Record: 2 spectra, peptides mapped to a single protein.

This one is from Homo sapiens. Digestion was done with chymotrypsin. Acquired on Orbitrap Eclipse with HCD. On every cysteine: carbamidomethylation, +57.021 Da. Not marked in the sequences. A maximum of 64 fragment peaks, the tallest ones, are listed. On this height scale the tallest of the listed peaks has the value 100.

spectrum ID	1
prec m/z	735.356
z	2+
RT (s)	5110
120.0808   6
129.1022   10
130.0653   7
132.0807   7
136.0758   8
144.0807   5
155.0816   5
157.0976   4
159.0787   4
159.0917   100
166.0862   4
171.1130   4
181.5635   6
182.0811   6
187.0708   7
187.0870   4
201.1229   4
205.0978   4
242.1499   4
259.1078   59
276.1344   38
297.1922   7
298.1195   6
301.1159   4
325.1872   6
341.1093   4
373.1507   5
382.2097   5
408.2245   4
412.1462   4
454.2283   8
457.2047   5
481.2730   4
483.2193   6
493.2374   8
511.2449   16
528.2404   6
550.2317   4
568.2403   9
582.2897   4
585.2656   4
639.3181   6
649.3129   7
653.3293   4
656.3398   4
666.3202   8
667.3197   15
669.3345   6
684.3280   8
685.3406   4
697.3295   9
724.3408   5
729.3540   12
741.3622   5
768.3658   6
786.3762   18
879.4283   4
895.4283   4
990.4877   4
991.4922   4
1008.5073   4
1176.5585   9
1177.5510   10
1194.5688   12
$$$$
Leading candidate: GVGNEAGVGPGLGEWA
Match confidence: 99%
Competing matches: none
Peaks accounted for: a2+ at 129.1022; int. GP at 155.0816; b2+ at 157.0976; W immonium at 159.0917; int. GL at 171.1130; int. GE at 187.0708; y2+ at 276.1344; int. GNE at 301.1159; int. GPGL at 325.1872; int. GEW at 373.1507; int. PGLGE at 454.2283; b5+ at 457.2047; b6+ at 528.2404; b7-NH3+ at 568.2403; b7+ at 585.2656; a8+ at 656.3398; b8-H2O+ at 666.3202; b8+ at 684.3280; y7+ at 729.3540; b9+ at 741.3622; y8-H2O+ at 768.3658; y8+ at 786.3762; b11+ at 895.4283; b12-H2O+ at 990.4877; b12-NH3+ at 991.4922; b12+ at 1008.5073; b14-H2O+ at 1176.5585; b14-NH3+ at 1177.5510; b14+ at 1194.5688

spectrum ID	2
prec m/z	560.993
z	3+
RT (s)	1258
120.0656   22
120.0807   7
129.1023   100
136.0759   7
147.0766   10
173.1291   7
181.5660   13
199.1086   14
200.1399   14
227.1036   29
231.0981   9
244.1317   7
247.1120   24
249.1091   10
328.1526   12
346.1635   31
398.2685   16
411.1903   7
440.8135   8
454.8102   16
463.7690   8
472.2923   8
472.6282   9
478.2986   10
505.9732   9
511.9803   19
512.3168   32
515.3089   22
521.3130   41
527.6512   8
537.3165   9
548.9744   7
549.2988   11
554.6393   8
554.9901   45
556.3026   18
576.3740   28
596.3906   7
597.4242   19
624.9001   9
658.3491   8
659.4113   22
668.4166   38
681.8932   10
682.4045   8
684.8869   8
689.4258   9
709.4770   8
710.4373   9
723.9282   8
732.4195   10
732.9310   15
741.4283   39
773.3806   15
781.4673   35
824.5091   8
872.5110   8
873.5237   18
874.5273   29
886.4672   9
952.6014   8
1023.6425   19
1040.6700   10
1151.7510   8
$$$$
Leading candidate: AKIRKPTLDKPSPET
Match confidence: 99%
Competing matches: none
Peaks accounted for: y1+ at 120.0656; int. PT at 199.1086; b2+ at 200.1399; int. PE at 227.1036; y2-H2O+ at 231.0981; int. DK at 244.1317; y2+ at 249.1091; y3-H2O+ at 328.1526; y3+ at 346.1635; b7++ at 398.2685; int. PSPE at 411.1903; b8++ at 454.8102; y14+++ at 537.3165; precursor-H2O+++ at 554.9901; b10++ at 576.3740; b5+ at 597.4242; b11++ at 624.9001; y6+ at 658.3491; b12-H2O++ at 659.4113; b12++ at 668.4166; y12++ at 684.8869; y13-H2O++ at 732.4195; y13++ at 741.4283; y7+ at 773.3806; b14++ at 781.4673; y8+ at 886.4672; b9+ at 1023.6425; b10+ at 1151.7510

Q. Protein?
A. Very-long-chain 3-oxoacyl-CoA reductase (HSD17B12, Q53GQ0).

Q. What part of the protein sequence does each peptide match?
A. GVGNEAGVGPGLGEWA (38-53), AKIRKPTLDKPSPET (240-254).

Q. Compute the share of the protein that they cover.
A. 31 of 312 residues; coverage 10%.